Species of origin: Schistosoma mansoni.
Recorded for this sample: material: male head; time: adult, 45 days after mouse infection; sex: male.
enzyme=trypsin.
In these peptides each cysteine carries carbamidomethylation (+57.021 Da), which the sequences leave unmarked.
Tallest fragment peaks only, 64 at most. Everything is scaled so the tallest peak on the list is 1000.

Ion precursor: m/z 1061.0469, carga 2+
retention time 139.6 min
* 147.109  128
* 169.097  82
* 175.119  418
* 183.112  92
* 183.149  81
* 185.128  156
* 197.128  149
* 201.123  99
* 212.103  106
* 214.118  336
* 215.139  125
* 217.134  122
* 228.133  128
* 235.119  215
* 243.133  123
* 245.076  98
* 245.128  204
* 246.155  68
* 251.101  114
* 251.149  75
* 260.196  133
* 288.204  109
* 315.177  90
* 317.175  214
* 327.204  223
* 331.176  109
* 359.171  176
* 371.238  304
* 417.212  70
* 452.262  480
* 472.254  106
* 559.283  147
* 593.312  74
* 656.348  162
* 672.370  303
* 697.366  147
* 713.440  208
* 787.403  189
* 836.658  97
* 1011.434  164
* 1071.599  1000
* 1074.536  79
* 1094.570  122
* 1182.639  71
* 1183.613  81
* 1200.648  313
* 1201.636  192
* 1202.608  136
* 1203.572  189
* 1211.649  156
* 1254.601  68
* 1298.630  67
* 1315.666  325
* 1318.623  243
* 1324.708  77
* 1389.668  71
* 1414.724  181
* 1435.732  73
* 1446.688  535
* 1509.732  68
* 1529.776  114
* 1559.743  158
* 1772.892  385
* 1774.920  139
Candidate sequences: {"KGYPFNVDEPNFPLTNLR": "almost certain"}
Modified residues: none
Chemical formula: C98H145N25O28
Theoretical neutral mass: 2120.0691 Da
Mass error: +4.8 ppm
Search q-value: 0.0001
Observed mass: 2120.079 Da
Interpreted peaks: 175.119 is y(1) | 288.204 is y(2) | 713.440 is y(6) | 1071.599 is y(9) | 1200.648 is y(10) | 1315.666 is y(11) | 1414.724 is y(12) | 1772.892 is y(15) | 593.312 is b(5) | 1182.639 is y(10)-H2O | 1183.613 is y(10)-NH3 | 1298.630 is y(11)-NH3 | 169.097 is b(2)-NH3 | 331.176 is b(3)-H2O | 359.171 is internal PFN | 472.254 is internal NFPL